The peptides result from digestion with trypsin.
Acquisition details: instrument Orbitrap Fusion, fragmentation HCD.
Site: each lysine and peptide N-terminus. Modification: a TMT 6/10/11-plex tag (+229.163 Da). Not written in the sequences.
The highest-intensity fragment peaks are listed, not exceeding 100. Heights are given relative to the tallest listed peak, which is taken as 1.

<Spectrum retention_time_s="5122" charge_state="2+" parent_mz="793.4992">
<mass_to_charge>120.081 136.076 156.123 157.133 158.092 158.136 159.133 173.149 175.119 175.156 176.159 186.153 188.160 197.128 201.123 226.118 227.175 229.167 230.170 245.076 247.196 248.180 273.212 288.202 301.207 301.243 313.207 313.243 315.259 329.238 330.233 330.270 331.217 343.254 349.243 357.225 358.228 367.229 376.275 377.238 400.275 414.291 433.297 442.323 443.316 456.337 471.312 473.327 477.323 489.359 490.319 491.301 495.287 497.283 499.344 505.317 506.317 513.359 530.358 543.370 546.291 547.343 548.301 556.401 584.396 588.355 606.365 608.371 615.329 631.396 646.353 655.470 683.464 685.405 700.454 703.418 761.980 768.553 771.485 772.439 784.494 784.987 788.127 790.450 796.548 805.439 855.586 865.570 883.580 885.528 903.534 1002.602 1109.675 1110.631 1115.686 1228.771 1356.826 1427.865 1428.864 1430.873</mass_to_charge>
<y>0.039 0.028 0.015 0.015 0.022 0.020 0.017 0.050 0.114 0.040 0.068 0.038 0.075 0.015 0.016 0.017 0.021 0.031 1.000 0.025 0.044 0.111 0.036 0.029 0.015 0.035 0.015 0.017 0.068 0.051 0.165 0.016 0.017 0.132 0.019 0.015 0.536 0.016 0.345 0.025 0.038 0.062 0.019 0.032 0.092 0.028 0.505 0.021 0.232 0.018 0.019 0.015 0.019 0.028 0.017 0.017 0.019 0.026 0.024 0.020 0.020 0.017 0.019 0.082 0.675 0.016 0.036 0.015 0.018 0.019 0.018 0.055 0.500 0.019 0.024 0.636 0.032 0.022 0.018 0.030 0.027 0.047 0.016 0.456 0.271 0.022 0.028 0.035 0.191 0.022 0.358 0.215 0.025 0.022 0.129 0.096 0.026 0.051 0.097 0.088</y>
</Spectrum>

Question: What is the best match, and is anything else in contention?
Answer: QLLVLSPETK
Probability correct: 99%
Lower-ranked matches: n/a

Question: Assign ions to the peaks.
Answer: 201.123 int LS | 227.175 int LL | 230.170 tag ion | 330.233 a(1) | 358.228 b(1) | 376.275 y(1) | 443.316 a(2) | 471.312 b(2) | 477.323 y(2) | 556.401 a(3) | 584.396 b(3) | 588.355 y(3)-H2O | 606.365 y(3) | 655.470 a(4) | 683.464 b(4) | 685.405 y(4)-H2O | 703.418 y(4) | 768.553 a(5) | 772.439 y(5)-H2O | 784.494 prec-H2O^2 | 784.987 prec-NH3^2 | 790.450 y(5) | 796.548 b(5) | 855.586 a(6) | 865.570 b(6)-H2O | 883.580 b(6) | 885.528 y(6)-H2O | 903.534 y(6) | 1002.602 y(7) | 1109.675 b(8) | 1115.686 y(8) | 1228.771 y(9)

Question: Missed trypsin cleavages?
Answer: Count: 0.

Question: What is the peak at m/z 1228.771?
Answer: For m/z 1228.771, the assignment is y(9): the last 9 residues (LLVLSPETK), charge 1+.

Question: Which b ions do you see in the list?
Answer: b1, b2, b3, b4, b5, b6 and b8.

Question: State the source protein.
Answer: Ubiquitin conjugation factor E4 A (Ube4A, Q9U4F8), residues 300 to 309.